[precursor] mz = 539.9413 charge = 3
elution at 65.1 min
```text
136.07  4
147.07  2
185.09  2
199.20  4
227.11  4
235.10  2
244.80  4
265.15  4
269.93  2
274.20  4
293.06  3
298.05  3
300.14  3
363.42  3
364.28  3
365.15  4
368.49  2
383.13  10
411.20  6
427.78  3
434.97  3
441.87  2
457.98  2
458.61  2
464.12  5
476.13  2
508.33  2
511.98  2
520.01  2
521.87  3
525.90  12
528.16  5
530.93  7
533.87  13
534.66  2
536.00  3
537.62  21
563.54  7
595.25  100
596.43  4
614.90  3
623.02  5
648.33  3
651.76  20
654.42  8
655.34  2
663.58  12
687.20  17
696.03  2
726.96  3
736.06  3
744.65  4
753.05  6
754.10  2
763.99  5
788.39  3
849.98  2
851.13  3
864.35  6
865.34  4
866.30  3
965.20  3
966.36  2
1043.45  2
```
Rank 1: EDAIDFAELRPVDK - 99%
Calculated mass: 1616.8046 Da
Explained intensity: 47%
Bond coverage: 5 of 13
Precursor neutral mass: 1616.802 Da
Annotation: y1 (147.07); b2-H2O (227.11); b4-H2O (411.20); precursor-H2O^3 (533.87); y9^2 (537.62); y10^2 (595.25); y11^2 (651.76); y12^2 (687.20)

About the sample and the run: Proteins were subjected to digestion with trypsin. Acquired on Orbitrap Fusion Lumos with HCD. Fragments were measured at unit resolution, so match them within 0.5 m/z.